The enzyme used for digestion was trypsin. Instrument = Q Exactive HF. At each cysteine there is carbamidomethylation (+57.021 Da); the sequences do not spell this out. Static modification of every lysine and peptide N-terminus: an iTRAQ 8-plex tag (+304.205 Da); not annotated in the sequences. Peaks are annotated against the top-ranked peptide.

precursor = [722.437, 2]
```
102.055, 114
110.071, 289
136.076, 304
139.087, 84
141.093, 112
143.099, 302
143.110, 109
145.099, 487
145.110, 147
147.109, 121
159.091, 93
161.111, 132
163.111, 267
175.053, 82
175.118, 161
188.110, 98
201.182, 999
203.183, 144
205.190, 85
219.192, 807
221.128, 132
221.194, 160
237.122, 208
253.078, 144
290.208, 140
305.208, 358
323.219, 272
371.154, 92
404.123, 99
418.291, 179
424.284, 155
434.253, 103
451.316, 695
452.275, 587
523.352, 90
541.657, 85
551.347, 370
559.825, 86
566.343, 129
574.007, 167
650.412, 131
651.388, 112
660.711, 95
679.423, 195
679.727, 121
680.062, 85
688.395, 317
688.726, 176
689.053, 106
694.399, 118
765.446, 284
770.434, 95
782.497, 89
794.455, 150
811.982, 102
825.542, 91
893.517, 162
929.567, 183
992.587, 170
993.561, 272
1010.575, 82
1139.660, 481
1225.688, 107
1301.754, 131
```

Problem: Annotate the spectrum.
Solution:
- 424.28: a1
- 451.32: y1
- 452.28: b1
- 523.35: a2
- 551.35: b2
- 566.34: y2
- 650.41: b3
- 679.42: y3
- 765.45: b4
- 794.46: y4
- 893.52: y5
- 992.59: y6
- 993.56: b6

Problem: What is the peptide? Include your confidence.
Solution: FVVDLDK (confident)